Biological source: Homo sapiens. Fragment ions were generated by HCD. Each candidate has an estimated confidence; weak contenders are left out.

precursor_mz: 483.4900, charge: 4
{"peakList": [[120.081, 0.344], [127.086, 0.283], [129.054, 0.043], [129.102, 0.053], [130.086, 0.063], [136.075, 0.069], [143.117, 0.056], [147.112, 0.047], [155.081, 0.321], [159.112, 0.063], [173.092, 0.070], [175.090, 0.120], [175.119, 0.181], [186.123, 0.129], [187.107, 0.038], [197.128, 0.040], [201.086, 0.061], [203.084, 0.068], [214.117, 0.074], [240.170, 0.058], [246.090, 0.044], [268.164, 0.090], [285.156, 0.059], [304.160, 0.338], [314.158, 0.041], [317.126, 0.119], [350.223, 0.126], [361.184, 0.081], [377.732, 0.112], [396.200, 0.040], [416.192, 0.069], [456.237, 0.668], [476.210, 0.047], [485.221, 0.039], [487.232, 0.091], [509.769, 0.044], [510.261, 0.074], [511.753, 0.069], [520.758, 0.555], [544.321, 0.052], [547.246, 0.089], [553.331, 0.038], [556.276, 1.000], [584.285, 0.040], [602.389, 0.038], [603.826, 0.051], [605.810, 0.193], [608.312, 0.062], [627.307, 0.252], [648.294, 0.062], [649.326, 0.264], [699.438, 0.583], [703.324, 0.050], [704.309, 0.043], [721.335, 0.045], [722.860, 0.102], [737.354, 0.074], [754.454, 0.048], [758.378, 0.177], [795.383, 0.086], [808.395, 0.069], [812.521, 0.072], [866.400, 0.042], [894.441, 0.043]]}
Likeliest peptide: AMNVAFSVAEGARPPEER
Conf.: 0.99
Next best: n/a
Matched intensity: 63% | Cleavages seen: 12 of 17 | Protein match: Matrilin-4 (MATN4, O95460) | Location: 120-137 | Organism: Homo sapiens
Ion assignments: 120.081 (F immonium); 159.112 (internal-SV-CO); 173.092 (internal-AE-CO); 175.090 (a2); 175.119 (y1); 186.123 (internal-NV-CO); 187.107 (internal-SV); 201.086 (internal-AE); 203.084 (b2); 214.117 (internal-NV); 246.090 (internal-MN); 285.156 (internal-NVA); 304.160 (y2); 314.158 (y5²⁺); 317.126 (b3); 416.192 (b4); 456.237 (y8²⁺); 487.232 (b5); 511.753 (y9-H2O²⁺); 520.758 (y9²⁺); 556.276 (y10²⁺); 605.810 (y11²⁺); 627.307 (y5); 649.326 (y12²⁺); 703.324 (b7-H2O); 704.309 (b7-NH3); 721.335 (b7); 722.860 (y13²⁺); 758.378 (y14²⁺); 894.441 (y8-NH3)